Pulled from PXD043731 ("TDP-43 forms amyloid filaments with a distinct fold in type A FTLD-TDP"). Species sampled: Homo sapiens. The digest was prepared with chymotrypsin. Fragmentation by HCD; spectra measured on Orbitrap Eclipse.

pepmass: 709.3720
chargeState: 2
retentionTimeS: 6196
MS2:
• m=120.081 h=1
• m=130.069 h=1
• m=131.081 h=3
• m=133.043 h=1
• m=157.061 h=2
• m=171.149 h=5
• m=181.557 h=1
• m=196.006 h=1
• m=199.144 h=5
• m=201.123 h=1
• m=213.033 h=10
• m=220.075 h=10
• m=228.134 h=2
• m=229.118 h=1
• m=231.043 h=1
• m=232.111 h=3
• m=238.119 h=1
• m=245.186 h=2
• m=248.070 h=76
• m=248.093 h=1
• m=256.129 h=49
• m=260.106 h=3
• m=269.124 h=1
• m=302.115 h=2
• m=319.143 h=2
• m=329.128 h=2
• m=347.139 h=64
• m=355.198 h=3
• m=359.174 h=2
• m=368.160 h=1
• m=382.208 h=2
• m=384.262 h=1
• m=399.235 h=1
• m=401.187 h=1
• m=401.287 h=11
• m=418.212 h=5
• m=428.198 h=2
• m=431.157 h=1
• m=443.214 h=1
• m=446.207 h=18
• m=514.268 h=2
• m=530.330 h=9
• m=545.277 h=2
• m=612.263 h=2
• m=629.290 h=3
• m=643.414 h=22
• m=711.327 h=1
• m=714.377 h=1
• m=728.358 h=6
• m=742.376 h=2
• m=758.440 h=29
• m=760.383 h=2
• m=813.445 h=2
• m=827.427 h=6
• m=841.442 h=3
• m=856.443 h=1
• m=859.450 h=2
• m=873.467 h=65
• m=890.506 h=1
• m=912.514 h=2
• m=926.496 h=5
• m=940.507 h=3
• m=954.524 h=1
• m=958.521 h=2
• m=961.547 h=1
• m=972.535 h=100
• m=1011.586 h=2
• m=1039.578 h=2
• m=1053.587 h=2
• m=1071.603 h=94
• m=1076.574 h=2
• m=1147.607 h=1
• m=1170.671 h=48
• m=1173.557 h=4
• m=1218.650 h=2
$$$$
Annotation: y2 +LL (245.186), y3 +R (401.287), y4 +E (530.330), y5 +I (643.414), y6 +D (758.440), y7 +D (873.467), y8 +V (972.535), y9 +V (1071.603), y10 +V (1170.671), b2 +SC[Carbamidomethyl] (248.070), b3 +V (347.139), b4 +V (446.207), b5 +V (545.277), b10 (1173.557), y3-NH3 (384.262), y7-NH3 (856.443), y8-H2O (954.524), y9-H2O (1053.587), b3-H2O (329.128), b4-H2O (428.198), a2 (220.075), a3 (319.143), a4 (418.212), int VV-CO (171.149), int VV (199.144), int DI-CO (201.123), int DI (229.118), int C[Carbamidomethyl]V-CO (232.111), int C[Carbamidomethyl]V (260.106), int C[Carbamidomethyl]VV (359.174), int IER (399.235), int VDDI (443.214), immonium C(cam) (133.043)
Candidate: SC[Carbamidomethyl]VVVDDIERLL
Assignment confidence: near certain
Mods: carbamidomethylation on C2; Molecular formula: C60H104N16O21S; Precursor error: +0.8 ppm; Bonds covered: 9 of 11; Protein: Vesicle-fusing ATPase (NSF, P46459); Position in protein: 598-609; Observed mass: 1416.729 Da; Residues the ladder does not order: S1-C2